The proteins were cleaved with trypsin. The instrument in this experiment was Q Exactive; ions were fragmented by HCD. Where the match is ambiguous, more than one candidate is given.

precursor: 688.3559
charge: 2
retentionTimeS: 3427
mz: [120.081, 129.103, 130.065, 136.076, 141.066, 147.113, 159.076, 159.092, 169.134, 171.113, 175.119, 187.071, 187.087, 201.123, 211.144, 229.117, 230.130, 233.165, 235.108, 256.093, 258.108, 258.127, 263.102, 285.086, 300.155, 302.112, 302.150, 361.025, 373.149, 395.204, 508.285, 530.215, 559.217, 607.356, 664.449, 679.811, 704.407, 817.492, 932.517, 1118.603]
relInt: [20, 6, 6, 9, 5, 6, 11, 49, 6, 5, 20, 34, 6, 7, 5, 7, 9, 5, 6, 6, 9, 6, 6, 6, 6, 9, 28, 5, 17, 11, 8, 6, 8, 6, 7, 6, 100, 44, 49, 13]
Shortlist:
  GEAWDLPVLGYR, 0.99
Mods: none; Chemical formula: C64H94N16O18; Theoretical neutral mass: 1374.6932 Da; Intensity explained: 73%; Bonds covered: 9 of 11; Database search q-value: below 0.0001; Observed mass: 1374.697 Da; Order not shown by the fragments: G1-E2, G10-Y11
Explained peaks: y6 704.407, Imm-W 159.092, y8 932.517, y7 817.492, b2 187.071, y1 175.119, int AWD 373.149, y9 1118.603, a2 159.076, y3 395.204, int WD 302.112, b3 258.108, Imm-Y 136.076, b5 559.217, y4 508.285, int DL 229.117, int DL-CO 201.123, y5 607.356, int LG 171.113, int LP 211.144